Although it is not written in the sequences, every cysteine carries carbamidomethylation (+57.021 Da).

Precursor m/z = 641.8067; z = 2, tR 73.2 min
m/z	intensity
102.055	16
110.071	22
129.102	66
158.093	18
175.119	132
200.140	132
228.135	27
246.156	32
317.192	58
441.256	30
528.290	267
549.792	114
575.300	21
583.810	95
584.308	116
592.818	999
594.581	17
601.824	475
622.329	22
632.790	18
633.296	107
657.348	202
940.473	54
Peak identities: y1 +R 175.119 | y2 +A 246.156 | y3 +A 317.192 | y5 +PN 528.290 | b2 +NI 228.135 | b4 +GR 441.256 | y1-NH3 158.093 | b6-H3PO4 657.348 | a2 200.140 | prec-H3PO4++ 592.818 | prec-NH3++ 633.296
Match: NIGRFS[Phospho]PNAAR
Match confidence: 0.99
Competing matches: none
Mods: phosphorylation on S6
Chemical formula: C51H84N19O18P
Calculated mass: 1281.5979 Da
Mass error: +0.7 ppm
Bonds covered: 6 of 10
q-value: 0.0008
Protein: Oxidation resistance protein 1 (lmd-3, H2L003)
Residues: 335-345
Protein's organism: Caenorhabditis elegans
Neutral mass: 1281.599 Da
Residues the ladder does not order: N1-I2, G3-R4, F5-S6, P7-N8

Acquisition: Species sampled: Caenorhabditis elegans. Sample conditions: material: whole animals, neuronal proteins labelled by TurboID; genotype: pkc-1(nj3) loss of function; pan-neuronal TurboID; time: young adult; extract: streptavidin-enriched proteins, phosphopeptides. For digestion, trypsin was used. For these measurements the instrument was Q Exactive HF and fragmentation was done by HCD.